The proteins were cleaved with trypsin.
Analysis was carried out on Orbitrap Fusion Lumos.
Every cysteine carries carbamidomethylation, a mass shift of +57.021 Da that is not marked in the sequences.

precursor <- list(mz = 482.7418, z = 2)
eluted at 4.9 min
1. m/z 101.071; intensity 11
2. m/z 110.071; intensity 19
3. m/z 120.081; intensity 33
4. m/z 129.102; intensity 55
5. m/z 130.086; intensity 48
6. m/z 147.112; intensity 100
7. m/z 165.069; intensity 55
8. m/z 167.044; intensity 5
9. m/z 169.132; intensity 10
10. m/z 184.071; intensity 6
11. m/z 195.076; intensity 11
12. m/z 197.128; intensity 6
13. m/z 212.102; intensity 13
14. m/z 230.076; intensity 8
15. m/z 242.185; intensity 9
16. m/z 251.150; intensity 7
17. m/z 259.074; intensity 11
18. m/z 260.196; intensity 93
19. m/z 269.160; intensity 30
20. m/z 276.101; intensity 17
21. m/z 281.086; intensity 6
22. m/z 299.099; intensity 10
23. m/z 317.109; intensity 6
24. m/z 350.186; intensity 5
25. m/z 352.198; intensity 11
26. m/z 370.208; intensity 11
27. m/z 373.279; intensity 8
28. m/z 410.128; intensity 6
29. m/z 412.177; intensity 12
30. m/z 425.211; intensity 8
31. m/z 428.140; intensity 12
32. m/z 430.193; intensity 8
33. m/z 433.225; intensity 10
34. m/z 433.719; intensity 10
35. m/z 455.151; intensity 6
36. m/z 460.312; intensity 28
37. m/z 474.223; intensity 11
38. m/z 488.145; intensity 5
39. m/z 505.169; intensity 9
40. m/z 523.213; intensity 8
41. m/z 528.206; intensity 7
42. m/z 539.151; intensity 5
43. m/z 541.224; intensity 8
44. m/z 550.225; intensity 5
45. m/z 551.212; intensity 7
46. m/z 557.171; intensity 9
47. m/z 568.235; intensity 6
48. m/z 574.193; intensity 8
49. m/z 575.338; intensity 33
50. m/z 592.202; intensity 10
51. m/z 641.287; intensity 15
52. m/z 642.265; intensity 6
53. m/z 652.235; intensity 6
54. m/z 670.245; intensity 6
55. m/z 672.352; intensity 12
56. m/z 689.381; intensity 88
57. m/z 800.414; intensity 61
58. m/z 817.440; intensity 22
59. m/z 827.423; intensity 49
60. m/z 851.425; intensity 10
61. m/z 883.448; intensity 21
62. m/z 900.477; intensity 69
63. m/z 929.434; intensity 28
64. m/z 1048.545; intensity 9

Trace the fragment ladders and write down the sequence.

For precursor m/z 482.7418 and charge 2+: neutral mass 963.469 Da.

The y ladder begins at 19.018 (water plus a proton) and is read from the C-terminus:
y1 147.112: +128.094 = K
y2 260.196: +113.084 = L/I
y3 373.279: +113.083 = L/I
y4 460.312: +87.033 = S
y5 575.338: +115.026 = D
y6 689.381: +114.043 = N
y7 817.440: +128.059 = Q
How far from the last y ion to MH+? 147.04 = M(+15.99)

With a proton (1.007) as the starting point, the b ladder from the N-terminus reads:
b2 276.101: +275.094 = a gap that could be M(+15.99) + Q
b4 505.169: +229.068 = a gap that could be D + N
b5 592.202: +87.033 = S
Whole peptide (MH+, less water) minus the last b ion: 354.26 = a gap, left open

The peptide matched here is M(ox)QNDSILK; its mass is calculated as 963.470 Da. These steps cannot tell L from I.

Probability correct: 0.99
Interpreted peaks:
147.112: y1
260.196: y2
373.279: y3
460.312: y4
575.338: y5
689.381: y6
817.440: y7
276.101: b2
505.169: b4
592.202: b5
129.102: y1-H2O
130.086: y1-NH3
242.185: y2-H2O
672.352: y6-NH3
800.414: y7-NH3
212.102: b2-CH4SO
259.074: b2-NH3
488.145: b4-NH3
528.206: b5-CH4SO
574.193: b5-H2O
641.287: b6-CH4SO
474.223: precursor-NH3^2
230.076: int(ND)
299.099: int(NDS-H2O)
317.109: int(NDS)
430.193: int(NDSI)
101.071: immonium Q